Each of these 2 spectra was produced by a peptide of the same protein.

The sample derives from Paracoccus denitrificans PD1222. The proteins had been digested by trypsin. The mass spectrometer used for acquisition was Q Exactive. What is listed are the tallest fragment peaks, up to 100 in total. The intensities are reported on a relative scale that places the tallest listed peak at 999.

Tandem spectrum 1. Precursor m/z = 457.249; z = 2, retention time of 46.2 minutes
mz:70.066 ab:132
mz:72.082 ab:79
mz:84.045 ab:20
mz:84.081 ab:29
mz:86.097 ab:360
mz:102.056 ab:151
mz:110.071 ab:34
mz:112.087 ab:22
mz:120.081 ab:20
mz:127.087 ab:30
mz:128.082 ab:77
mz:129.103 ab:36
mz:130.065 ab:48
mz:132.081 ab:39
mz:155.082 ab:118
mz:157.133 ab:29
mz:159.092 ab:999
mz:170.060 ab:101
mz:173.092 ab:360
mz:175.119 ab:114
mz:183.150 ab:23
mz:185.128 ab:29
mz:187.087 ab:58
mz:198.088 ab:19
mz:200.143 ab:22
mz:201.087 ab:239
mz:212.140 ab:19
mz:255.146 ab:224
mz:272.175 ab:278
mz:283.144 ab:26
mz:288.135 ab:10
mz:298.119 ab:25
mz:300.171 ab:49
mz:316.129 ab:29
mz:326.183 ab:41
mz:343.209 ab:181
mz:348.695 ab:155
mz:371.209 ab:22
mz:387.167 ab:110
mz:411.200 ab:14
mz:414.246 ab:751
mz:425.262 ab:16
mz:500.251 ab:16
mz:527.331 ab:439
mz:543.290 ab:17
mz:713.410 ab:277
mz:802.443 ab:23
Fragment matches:
- 175.119: y(1)
- 272.175: y(2)
- 343.209: y(3)
- 414.246: y(4)
- 527.331: y(5)
- 713.410: y(6)
- 201.087: b(2)
- 387.167: b(3)
- 500.251: b(4)
- 255.146: y(2)-NH3
- 326.183: y(3)-NH3
- 348.695: y(6)-NH3²⁺
- 173.092: a(2)
- 157.133: LA-CO internal
- 185.128: LA internal
- 288.135: EW-CO internal
- 298.119: EW-H2O internal
- 300.171: WL internal
- 316.129: EW internal
- 371.209: WLA internal
- 70.066: imm. P
- 84.045: imm. E-H2O
- 86.097: imm. L/I
- 102.056: imm. E
- 112.087: imm. R-NH3
- 159.092: imm. W
Match: AEWLAAPR (99%)

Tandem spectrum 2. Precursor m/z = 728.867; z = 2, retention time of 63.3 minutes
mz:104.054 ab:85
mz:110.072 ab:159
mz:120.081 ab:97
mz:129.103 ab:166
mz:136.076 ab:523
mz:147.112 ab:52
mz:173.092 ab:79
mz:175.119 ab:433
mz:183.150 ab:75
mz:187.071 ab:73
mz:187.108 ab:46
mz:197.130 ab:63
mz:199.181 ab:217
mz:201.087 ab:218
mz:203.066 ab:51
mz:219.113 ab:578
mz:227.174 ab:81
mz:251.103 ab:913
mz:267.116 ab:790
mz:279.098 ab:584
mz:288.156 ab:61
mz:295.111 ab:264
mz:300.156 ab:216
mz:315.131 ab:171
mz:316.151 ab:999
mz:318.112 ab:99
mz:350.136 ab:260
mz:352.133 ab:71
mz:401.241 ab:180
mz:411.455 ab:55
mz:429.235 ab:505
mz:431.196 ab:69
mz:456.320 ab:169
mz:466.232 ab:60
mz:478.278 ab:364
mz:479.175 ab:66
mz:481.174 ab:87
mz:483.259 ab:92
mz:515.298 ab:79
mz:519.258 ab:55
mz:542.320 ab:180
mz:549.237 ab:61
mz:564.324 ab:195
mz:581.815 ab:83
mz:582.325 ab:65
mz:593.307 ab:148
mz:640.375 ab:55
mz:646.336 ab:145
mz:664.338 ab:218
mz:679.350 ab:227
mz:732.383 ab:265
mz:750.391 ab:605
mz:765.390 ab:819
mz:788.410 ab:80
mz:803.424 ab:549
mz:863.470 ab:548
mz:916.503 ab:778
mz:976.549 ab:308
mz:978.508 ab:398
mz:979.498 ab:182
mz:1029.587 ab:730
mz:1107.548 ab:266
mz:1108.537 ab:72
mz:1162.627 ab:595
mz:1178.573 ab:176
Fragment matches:
- 175.119: y(1)
- 564.324: y(4)
- 679.350: y(5)
- 750.391: y(6)
- 863.470: y(7)
- 976.549: y(8)
- 1162.627: y(10)
- 581.815: y(10)²⁺
- 295.111: b(2)
- 352.133: b(3)
- 481.174: b(4)
- 732.383: y(6)-H2O
- 267.116: a(2)
- 300.156: GEL internal
- 318.112: MGE internal
- 431.196: MGEL internal
- 104.054: imm. M
- 120.081: imm. F
- 136.076: imm. Y
Match: YMGELIADNFKR (99%)
Another precursor seems to contribute: DYAENVTADFGVR, charge 2, m/z 728.84; its peaks: b(2) 279.098, b(3) 350.136, y(4) 478.278, b(4) 479.175, y(5) 593.307, y(6) 664.338, y(7) 765.390, y(10) 1107.548, y(11) 1178.573

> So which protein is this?
ATPase (Pden_4498, A1BAL8).

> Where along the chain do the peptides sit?
AEWLAAPR (7-14), YMGELIADNFKR (53-64).

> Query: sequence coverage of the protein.
Covered: 20 of 300 residues = 7%.